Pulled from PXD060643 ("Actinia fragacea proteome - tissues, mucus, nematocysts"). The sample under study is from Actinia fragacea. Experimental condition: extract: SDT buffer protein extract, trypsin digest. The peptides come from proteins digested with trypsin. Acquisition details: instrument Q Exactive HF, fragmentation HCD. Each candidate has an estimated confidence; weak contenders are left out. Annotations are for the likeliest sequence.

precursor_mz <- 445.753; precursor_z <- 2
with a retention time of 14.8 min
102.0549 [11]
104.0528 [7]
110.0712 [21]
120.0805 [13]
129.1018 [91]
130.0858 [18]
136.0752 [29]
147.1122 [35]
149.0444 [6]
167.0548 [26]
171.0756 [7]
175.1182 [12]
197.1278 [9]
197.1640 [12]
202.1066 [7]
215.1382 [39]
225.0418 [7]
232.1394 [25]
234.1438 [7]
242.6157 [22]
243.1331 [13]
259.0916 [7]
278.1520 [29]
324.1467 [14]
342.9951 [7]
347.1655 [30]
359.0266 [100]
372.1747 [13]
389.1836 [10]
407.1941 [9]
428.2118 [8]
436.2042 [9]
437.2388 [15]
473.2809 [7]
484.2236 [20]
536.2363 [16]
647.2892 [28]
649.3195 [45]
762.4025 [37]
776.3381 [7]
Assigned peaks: y1 +K = 147.1122, y2 +M = 278.1520, y3 +E = 407.1941, y4 +E = 536.2363, y5 +I = 649.3195, y6 +L = 762.4025, y1-H2O = 129.1018, y1-NH3 = 130.0858, y3-H2O = 389.1836, b4-NH3²⁺ = 234.1438, precursor-NH3²⁺ = 437.2388, internal IEE = 372.1747, imm. E = 102.0549, imm. M = 104.0528
Best hit: KLIEEMK
Posterior probability: 90%
Next best: none found
Elemental formula: C39H71N9O12S
Calculated monoisotopic mass: 889.4943 Da
Share of listed intensity explained: 41%
Backbone bonds with an ion: 6 of 6
Observed mass: 889.491 Da